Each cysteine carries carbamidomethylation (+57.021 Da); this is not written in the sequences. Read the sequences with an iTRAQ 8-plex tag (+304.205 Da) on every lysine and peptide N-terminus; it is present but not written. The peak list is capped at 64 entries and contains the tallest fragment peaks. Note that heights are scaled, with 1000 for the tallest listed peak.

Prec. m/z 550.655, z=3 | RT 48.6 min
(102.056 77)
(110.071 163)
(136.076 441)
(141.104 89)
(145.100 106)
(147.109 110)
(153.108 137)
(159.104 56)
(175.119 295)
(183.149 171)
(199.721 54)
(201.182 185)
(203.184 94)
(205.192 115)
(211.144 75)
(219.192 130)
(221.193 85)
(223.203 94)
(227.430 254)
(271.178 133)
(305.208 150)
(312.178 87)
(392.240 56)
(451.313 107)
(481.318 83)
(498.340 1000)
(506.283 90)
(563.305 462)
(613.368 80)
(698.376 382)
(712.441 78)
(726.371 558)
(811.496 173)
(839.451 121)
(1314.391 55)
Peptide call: SGGGYIVVDPILR, 99%
Modified residues: only the fixed ones
Calculated mass: 1648.9455 Da
Cleavages seen: 9 of 12
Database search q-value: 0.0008
Observed mass: 1648.943 Da
Order not shown by the fragments: P10-L12
Fragment annotation: imm Y (136.076), y1 (175.119), int. PI-CO (183.149), int. PI (211.144), y2-NH3 (271.178), b1 (392.240), y4-NH3 (481.318), y4 (498.340), b3 (506.283), b4 (563.305), y5 (613.368), a5 (698.376), y6 (712.441), b5 (726.371), y7 (811.496), b6 (839.451)

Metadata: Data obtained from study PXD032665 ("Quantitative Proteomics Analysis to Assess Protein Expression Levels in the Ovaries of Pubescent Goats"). Sample: Capra hircus. Sample conditions: strain: Anhui white goat; material: ovary; itraq mix: prepubertal and pubertal ovaries. Peptides were produced with trypsin as the protease. Recorded on Q Exactive HF.